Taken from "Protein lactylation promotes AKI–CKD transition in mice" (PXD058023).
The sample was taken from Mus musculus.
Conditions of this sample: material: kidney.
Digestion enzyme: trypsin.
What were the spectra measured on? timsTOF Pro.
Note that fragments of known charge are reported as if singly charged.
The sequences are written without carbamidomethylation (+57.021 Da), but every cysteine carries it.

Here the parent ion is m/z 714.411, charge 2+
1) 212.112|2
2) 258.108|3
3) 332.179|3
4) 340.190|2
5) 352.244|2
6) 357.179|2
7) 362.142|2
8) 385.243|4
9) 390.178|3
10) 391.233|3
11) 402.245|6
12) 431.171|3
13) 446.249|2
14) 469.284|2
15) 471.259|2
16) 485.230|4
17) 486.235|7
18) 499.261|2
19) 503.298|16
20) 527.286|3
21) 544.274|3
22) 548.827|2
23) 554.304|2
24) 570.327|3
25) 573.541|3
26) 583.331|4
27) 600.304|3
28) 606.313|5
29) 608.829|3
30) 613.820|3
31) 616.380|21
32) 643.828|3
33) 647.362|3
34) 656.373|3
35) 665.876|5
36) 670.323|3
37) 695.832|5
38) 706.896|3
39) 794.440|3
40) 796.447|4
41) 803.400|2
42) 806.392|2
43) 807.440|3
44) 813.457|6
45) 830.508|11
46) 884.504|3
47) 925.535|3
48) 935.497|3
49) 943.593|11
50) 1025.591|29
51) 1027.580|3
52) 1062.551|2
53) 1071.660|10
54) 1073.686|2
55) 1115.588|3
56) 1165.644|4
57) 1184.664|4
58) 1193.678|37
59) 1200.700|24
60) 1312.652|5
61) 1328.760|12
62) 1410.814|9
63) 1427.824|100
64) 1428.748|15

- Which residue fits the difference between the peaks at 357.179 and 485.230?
  Between the peaks lies a gap of 128.051, matching glutamine (Q), for which the residue mass is 128.059.

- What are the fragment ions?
  p (1427.824), y9 (1200.700), y5 (616.380), y4 (503.298), y10 (1328.760), y6 (830.508), y7 (943.593), y8 (1071.660), y3 (402.245), b4 (485.230), b6-H2O (794.440), y10-NH3(2+) (656.373), b7 (925.535), b3 (357.179)

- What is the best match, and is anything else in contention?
  VQEQLK[+86.0368]ITNLR
Conf.: very likely

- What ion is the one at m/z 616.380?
  Assignment for m/z 616.380: y5, i.e. the last 5 residues (ITNLR), charge 1+.

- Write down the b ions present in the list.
  b3, b4 and b7.

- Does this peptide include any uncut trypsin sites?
  There are none.

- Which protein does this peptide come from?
  Netrin-4 (Ntn4, Q9JI33), residues 215 to 225.